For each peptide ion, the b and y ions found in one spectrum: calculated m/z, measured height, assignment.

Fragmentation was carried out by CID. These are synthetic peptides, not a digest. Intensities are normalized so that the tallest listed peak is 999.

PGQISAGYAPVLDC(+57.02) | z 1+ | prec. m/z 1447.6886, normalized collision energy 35
483.256 20 b5
603.281 420 y5
611.315 50 b7
674.318 220 y6
774.378 200 b8
845.415 949 b9
894.403 70 y8
942.468 50 b10
965.440 60 y9
1041.536 340 b11
1052.472 120 y10
1154.620 400 b12
1165.556 20 y11
1269.647 999 b13
1293.614 50 y12
1350.636 20 y13

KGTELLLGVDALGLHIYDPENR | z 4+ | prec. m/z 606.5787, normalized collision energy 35
258.132 40 y4^2
289.162 20 y2
315.646 20 y5^2
378.237 50 b7^2
397.177 10 y6^2
406.747 70 b8^2
416.214 10 b4
442.898 40 y11^3
453.719 10 y7^2
456.282 150 b9^2
466.577 10 y12^3
504.920 110 y13^3
506.628 20 b15^3
513.795 70 b10^2
515.257 240 y4
522.249 140 y8^2
529.298 70 b5
537.942 130 y14^3
544.322 30 b16^3
549.314 330 b11^2
556.950 180 y15^3
578.791 160 y9^2
594.644 160 y16^3
598.677 80 b17^3
630.284 90 y5
632.339 20 y17^3
634.366 60 b13^2
637.019 40 b18^3
642.382 230 b6
663.844 240 y11^2
670.034 10 y18^3
690.909 30 b14^2
699.362 330 y12^2
712.384 10 b20^3
755.466 140 b7
756.876 999 y13^2
759.438 80 b15^2
765.737 20 y21^3
793.348 110 y6
806.410 130 y14^2
812.488 210 b8
815.980 150 b16^2
834.921 450 y15^2
891.463 70 y16^2
897.512 20 b17^2
906.432 50 y7
911.556 40 b9
955.025 60 b18^2
1026.583 10 b10
1097.620 60 b11

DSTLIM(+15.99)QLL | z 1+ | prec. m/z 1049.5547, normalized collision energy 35
417.198 10 b4
520.280 150 y4
530.282 40 b5
633.364 50 y5
677.317 80 b6
746.448 20 y6
805.376 210 b7
847.496 50 y7
918.460 999 b8

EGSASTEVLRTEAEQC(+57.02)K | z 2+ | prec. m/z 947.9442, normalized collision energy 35
307.143 70 y2
432.173 20 b5
435.202 60 y3
533.220 10 b6
564.245 50 y4
617.316 30 y10^2
630.807 30 b12^2
635.282 180 y5
662.263 20 b7
666.326 10 b13^2
681.838 30 y11^2
730.847 50 b14^2
732.362 50 y12^2
761.331 20 b8
764.324 60 y6
775.878 100 y13^2
794.876 40 b15^2
811.396 70 y14^2
854.912 80 y15^2
865.372 190 y7
874.415 120 b9
883.423 999 y16^2
1021.473 150 y8
1030.516 110 b10
1131.564 60 b11
1134.557 140 y9
1233.626 110 y10
1260.607 250 b12
1331.644 220 b13
1362.668 50 y11
1460.686 290 b14
1463.716 50 y12
1550.748 40 y13
1588.745 170 b15
1748.776 50 b16

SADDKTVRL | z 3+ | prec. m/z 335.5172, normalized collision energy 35
159.076 130 b2
244.663 40 y4^2
274.103 60 b3
288.203 10 y2
308.711 40 y5^2
309.640 40 b6^2
366.224 220 y6^2
387.271 30 y3
389.130 10 b4
423.738 999 y7^2
459.256 200 y8^2
488.319 30 y4
517.225 10 b5

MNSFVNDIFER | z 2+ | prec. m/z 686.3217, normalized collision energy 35
246.091 125 b2
304.162 42 y2
333.123 42 b3
340.174 31 y5^2
397.196 31 y6^2
446.730 21 y7^2
451.230 229 y3
480.191 42 b4
520.264 42 y8^2
564.314 500 y4
579.260 94 b5
620.801 999 y10^2
679.341 73 y5
693.302 10 b6
793.384 302 y6
808.329 21 b7
892.452 239 y7
921.413 42 b8
1039.521 114 y8
1068.482 21 b9
1126.553 260 y9
1197.525 10 b10
1240.596 21 y10

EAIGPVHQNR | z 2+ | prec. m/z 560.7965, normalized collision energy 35
175.119 71 y1
201.087 71 b2
289.162 54 y2
314.171 36 b3
371.193 54 b4
375.704 214 y6^2
404.215 785 y7^2
417.220 196 y3
460.757 999 y8^2
468.245 36 b5
473.741 36 b9^2
496.275 268 y9^2
554.279 321 y4
653.348 36 y5
704.373 89 b7
750.401 303 y6
807.422 428 y7
832.431 36 b8
920.506 54 y8
946.474 71 b9

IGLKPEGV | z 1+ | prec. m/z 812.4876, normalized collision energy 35
284.197 280 b3
401.203 999 y4
412.292 859 b4
509.345 170 b5
529.298 519 y5
638.387 889 b6
642.382 230 y6
695.409 829 b7
699.404 200 y7

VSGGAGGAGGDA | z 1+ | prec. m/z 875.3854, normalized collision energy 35
301.151 10 b4
429.209 20 b6
447.183 100 y6
486.231 70 b7
504.205 200 y7
557.268 110 b8
575.242 60 y8
614.289 100 b9
632.263 230 y9
671.311 90 b10
786.338 999 b11

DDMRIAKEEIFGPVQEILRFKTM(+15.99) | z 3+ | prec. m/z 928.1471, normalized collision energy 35
267.101 40 y2
395.196 40 y3
462.770 40 y7^2
518.203 120 b4
542.264 120 y4
544.756 40 b9^2
591.321 80 y9^2
601.298 80 b10^2
631.287 120 b5
689.382 160 y11^2
698.365 280 y5
702.324 320 b6
703.343 200 b12^2
717.892 160 y12^2
751.869 80 b13^2
791.427 280 y13^2
801.403 200 b14^2
811.449 280 y6
830.419 999 b7
847.969 120 y14^2
865.433 120 b15^2
912.490 80 y15^2
959.461 80 b8
986.496 40 b17^2
1041.059 40 y17^2
1043.038 80 b18^2
1053.576 240 y8
1076.577 80 y18^2
1088.504 160 b9
1121.089 200 b19^2
1133.119 80 y19^2
1181.635 280 y9
1194.623 200 b20^2
1201.588 200 b10
1280.703 40 y10
1348.657 160 b11
1377.756 120 y11
1405.678 160 b12
1434.777 120 y12

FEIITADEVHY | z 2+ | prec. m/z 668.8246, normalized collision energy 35
277.118 370 b2
319.140 70 y2
367.161 150 y6^2
390.202 400 b3
418.208 70 y3
503.286 230 b4
530.769 60 y9^2
547.251 90 y4
578.288 140 b10^2
604.334 120 b5
662.278 20 y5
675.371 30 b6
733.315 370 y6
790.398 40 b7
834.363 999 y7
919.441 20 b8
947.447 579 y8
1018.509 40 b9
1060.531 460 y9
1155.568 20 b10

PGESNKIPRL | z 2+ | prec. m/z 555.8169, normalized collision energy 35
284.124 96 b3
288.203 36 y2
313.721 12 y5^2
363.693 12 b7^2
371.156 84 b4
385.256 999 y3
412.219 24 b8^2
414.259 84 y7^2
478.780 132 y8^2
485.199 108 b5
490.270 445 b9^2
498.340 602 y4
507.291 457 y9^2
613.294 253 b6
626.435 349 y5
726.378 409 b7
740.478 241 y6
823.431 24 b8
827.510 277 y7
956.552 48 y8
979.532 12 b9
1013.574 60 y9

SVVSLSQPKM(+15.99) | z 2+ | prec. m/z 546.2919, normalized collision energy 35
166.053 250 y1
187.108 187 b2
286.176 125 b3
294.148 500 y2
373.208 125 b4
391.201 999 y3
453.242 749 y8^2
463.769 250 b9^2
486.292 312 b5
502.776 62 y9^2
519.260 375 y4
573.324 125 b6
606.292 749 y5
701.383 437 b7
719.376 187 y6
806.408 562 y7
905.476 250 y8
926.531 500 b9

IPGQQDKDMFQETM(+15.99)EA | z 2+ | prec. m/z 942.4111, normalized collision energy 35
366.133 55 y3
396.224 28 b4
467.181 97 y4
507.240 28 b9^2
524.283 42 b5
596.223 55 y5
639.310 153 b6
644.803 42 b11^2
680.773 28 y11^2
709.324 55 b12^2
724.282 111 y6
744.803 28 y12^2
759.848 166 b13^2
767.405 153 b7
808.832 28 y13^2
833.366 416 b14^2
837.343 55 y14^2
871.350 125 y7
882.432 166 b8
885.869 527 y15^2
897.887 999 b15^2
1002.391 55 y8
1013.472 166 b9
1117.418 28 y9
1160.541 236 b10
1245.513 111 y10
1288.599 264 b11
1360.540 42 y11
1417.642 264 b12
1488.598 28 y12
1518.689 111 b13
1673.678 28 y14